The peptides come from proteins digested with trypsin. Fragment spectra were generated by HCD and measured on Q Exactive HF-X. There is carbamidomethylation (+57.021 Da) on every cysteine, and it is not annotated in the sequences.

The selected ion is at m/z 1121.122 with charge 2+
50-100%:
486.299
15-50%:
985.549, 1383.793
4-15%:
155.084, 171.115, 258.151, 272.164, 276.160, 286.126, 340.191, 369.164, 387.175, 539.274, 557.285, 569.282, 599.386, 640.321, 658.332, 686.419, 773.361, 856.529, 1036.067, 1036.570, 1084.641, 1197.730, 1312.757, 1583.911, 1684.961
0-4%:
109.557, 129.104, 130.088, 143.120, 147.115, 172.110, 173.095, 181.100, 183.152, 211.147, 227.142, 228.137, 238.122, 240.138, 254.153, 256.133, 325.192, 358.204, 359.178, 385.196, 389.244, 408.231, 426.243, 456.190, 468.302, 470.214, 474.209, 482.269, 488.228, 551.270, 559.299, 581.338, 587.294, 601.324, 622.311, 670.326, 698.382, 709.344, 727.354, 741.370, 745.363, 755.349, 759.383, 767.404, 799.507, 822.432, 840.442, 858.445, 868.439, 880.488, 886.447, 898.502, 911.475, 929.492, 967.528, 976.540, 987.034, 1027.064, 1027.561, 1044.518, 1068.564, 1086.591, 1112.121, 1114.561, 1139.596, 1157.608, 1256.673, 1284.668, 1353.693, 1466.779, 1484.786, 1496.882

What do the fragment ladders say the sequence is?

The precursor is at m/z 1121.122, its charge is 2+, and its neutral mass is 2240.229 Da.

Beginning at water plus a proton (19.018), read the y ions from the C-terminus:
y1 147.115: +128.097 = K
y2 276.160: +129.045 = E
y3 389.244: +113.084 = L/I
y4 486.299: +97.055 = P
y5 599.386: +113.087 = L/I
y6 686.419: +87.033 = S
y7 799.507: +113.088 = L/I
y8 856.529: +57.022 = G
y10 1084.641: +228.112 = a gap that could be D + L/I, or E + V, or M + P
y11 1197.730: +113.089 = L/I
y12 1312.757: +115.027 = D
y13 1383.793: +71.036 = A
y14 1496.882: +113.089 = L/I
y15 1583.911: +87.029 = S
y16 1684.961: +101.050 = T
Last y ion to MH+: 556.28 = a gap, not read here

Start at 1.007 (a proton) and follow the b series from the N-terminus:
b2 171.115: +170.108 = a gap that could be A + V, or G + L/I
b3 272.164: +101.049 = T
b5 426.243: +154.079 = a gap that could be G + P
b6 557.285: +131.042 = M
b7 658.332: +101.047 = T
b8 745.363: +87.031 = S
b9 858.445: +113.082 = L/I
b10 929.492: +71.047 = A
b11 1044.518: +115.026 = D
b12 1157.608: +113.090 = L/I
b13 1256.673: +99.065 = V

From b 1256.673, y 856.529 and the neutral mass: 129.04 = E

Together the steps give (170.108 Da)T(154.079 Da)MTSLADLVEGLSLPLEK, with each open stretch written as its mass. L is written for L/I.

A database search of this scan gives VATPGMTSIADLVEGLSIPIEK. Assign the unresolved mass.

170.108: VA, 170.106 by calculation
154.079: PG, 154.074 by calculation
Total: 2240.197 Da calculated, 2240.229 Da from the precursor.

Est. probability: 99%
Assigned peaks:
m/z 486.299: y4
m/z 985.549: y19^2+
m/z 1383.793: y13
m/z 686.419: y6
m/z 387.175: int(TPGM)
m/z 856.529: y8
m/z 171.115: b2
m/z 276.160: y2
m/z 1084.641: y10
m/z 1312.757: y12
m/z 599.386: y5
m/z 340.191: int(PIE)
m/z 1036.570: y20^2+ isotope
m/z 658.332: b7
m/z 286.126: int(PGM)
m/z 272.164: b3
m/z 640.321: b7-H2O
m/z 1197.730: y11
m/z 539.274: b6-H2O
m/z 1583.911: y15
m/z 1036.067: y20^2+
m/z 258.151: y2-H2O
m/z 1684.961: y16
m/z 557.285: b6
m/z 155.084: int(PG)
m/z 840.442: b9-H2O
m/z 1027.561: y20-NH3^2+
m/z 587.294: int(PGMTSI)
m/z 976.540: y19-H2O^2+
m/z 1496.882: y14
m/z 147.115: y1
m/z 474.209: int(PGMTS)
m/z 727.354: b8-H2O
m/z 211.147: int(IP)
m/z 858.445: b9
m/z 143.120: a2
m/z 1027.064: y20-H2O^2+
m/z 799.507: y7
m/z 183.152: int(IP-CO)
m/z 1157.608: b12
m/z 389.244: y3
m/z 1112.121: p-H2O^2+
m/z 408.231: b5-H2O
m/z 256.133: int(TPG)
m/z 173.095: int(AT)
m/z 1256.673: b13
m/z 745.363: b8
m/z 1139.596: b12-H2O
m/z 911.475: b10-H2O
m/z 238.122: int(TPG-H2O)
m/z 130.088: y1-NH3
m/z 426.243: b5
m/z 1044.518: b11
m/z 129.104: y1-H2O
m/z 929.492: b10
m/z 254.153: b3-H2O